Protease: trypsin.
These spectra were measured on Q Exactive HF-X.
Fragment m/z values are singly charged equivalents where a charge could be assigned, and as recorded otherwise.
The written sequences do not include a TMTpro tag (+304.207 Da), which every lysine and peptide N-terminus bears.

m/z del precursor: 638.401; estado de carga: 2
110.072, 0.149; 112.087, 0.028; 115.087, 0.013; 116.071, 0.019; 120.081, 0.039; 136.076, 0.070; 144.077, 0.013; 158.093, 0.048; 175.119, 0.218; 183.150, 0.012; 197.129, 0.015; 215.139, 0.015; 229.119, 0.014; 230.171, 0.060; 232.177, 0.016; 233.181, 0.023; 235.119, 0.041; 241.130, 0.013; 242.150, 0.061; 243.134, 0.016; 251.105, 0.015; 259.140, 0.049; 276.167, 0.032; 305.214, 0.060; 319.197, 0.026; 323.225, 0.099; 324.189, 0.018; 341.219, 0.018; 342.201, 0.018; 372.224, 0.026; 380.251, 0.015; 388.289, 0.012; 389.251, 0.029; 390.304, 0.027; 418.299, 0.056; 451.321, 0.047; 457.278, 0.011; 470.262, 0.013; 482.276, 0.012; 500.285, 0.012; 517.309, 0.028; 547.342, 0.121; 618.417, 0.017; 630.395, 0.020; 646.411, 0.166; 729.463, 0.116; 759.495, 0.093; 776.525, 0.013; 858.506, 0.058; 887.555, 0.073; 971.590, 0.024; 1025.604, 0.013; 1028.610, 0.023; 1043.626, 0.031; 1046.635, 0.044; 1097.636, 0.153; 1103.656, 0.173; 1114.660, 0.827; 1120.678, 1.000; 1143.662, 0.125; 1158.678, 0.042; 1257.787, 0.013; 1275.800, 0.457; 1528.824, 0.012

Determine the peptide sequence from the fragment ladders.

For precursor m/z 638.401 and charge 2+: neutral mass 1274.787 Da.

y fragments, read from the C-terminus, starting with one water and one proton (19.018):
y1 175.119: +156.101 = R
y2 276.167: +101.048 = T
y3 389.251: +113.084 = L/I
y4 517.309: +128.058 = Q
y5 630.395: +113.086 = L/I
y6 729.463: +99.068 = V
y7 858.506: +129.043 = E
The last y ion falls 417.29 short of MH+, which corresponds to L/I with the terminal +304.21

b fragments, read from the N-terminus, starting with one proton (1.007):
b1 418.299: +417.292 = L/I with the terminal +304.21
b2 547.342: +129.043 = E
b3 646.411: +99.069 = V
b4 759.495: +113.084 = L/I
b5 887.555: +128.060 = Q
Last b -> MH+ - H2O (whole peptide): 370.23 = an unresolved gap

Matched to LEVLQLTR, 1274.788 Da calc. Telling L from I takes more than these masses.

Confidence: 0.99
Peak annotations:
112.087  imm R-NH3
158.093  y1-NH3
175.119  y1
259.140  y2-NH3
276.167  y2
305.214  tag ion
341.219  int VLQ
342.201  int EVL
372.224  y3-NH3
389.251  y3
390.304  a1
418.299  b1
470.262  int EVLQ
500.285  y4-NH3
517.309  y4
547.342  b2
618.417  a3
630.395  y5
646.411  b3
729.463  y6
759.495  b4
858.506  y7
887.555  b5
1275.800  precursor